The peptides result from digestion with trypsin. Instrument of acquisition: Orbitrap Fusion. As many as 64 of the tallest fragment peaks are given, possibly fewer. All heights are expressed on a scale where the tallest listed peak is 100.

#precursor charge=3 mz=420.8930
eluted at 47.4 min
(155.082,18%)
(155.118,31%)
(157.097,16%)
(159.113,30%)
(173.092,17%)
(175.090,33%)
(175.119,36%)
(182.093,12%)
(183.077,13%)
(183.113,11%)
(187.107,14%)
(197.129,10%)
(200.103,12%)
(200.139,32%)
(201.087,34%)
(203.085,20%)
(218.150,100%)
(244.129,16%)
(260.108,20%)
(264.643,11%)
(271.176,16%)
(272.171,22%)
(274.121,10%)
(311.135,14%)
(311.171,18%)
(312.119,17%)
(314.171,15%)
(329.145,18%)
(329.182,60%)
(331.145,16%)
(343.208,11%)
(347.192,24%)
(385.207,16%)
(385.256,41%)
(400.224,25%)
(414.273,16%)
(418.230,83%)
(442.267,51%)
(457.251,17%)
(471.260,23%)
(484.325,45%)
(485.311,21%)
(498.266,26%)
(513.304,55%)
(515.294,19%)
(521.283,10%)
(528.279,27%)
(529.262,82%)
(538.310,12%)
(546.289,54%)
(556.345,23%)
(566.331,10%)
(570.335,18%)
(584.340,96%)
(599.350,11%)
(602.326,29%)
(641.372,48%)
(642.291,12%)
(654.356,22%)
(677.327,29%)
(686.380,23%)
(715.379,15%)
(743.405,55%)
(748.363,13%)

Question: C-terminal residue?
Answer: Lysine, K.

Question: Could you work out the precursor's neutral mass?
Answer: The value is 1259.657 Da, the product of (m/z − 1.00728) and 3.

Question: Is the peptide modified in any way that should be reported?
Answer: None.

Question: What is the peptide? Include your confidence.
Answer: KAEIAAMQAEAK (secure)

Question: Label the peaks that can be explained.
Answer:
| m/z | ion |
|---|---|
| 173.09 | internal-AE-CO |
| 175.09 | internal-AM-CO |
| 183.08 | internal-AE-H2O |
| 183.11 | b2-NH3 |
| 200.10 | internal-QA |
| 200.14 | b2 |
| 201.09 | internal-AE |
| 203.09 | internal-AM |
| 218.15 | y2 |
| 260.11 | internal-MQ |
| 264.64 | y5-H2O++ |
| 274.12 | internal-AAM |
| 311.14 | internal-QAE-H2O |
| 311.17 | b3-H2O |
| 314.17 | internal-AEI |
| 329.15 | internal-QAE |
| 329.18 | b3 |
| 331.15 | internal-AMQ |
| 347.19 | y3 |
| 385.21 | internal-AEIA |
| 414.27 | a4 |
| 418.23 | y4 |
| 442.27 | b4 |
| 485.31 | a5 |
| 513.30 | b5 |
| 528.28 | y5-H2O |
| 529.26 | y5-NH3 |
| 546.29 | y5 |
| 556.35 | a6 |
| 566.33 | b6-H2O |
| 584.34 | b6 |
| 677.33 | y6 |
| 715.38 | b7 |
| 748.36 | y7 |

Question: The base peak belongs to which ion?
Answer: m/z 218.150, ion y2, the last 2 residues (AK), charge 1+.

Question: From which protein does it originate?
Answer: Serine--tRNA ligase (serS, Q5LR07, Ruegeria pomeroyi), residues 81 to 92.

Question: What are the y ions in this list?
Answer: y2, y3, y4, y5, y6 and y7.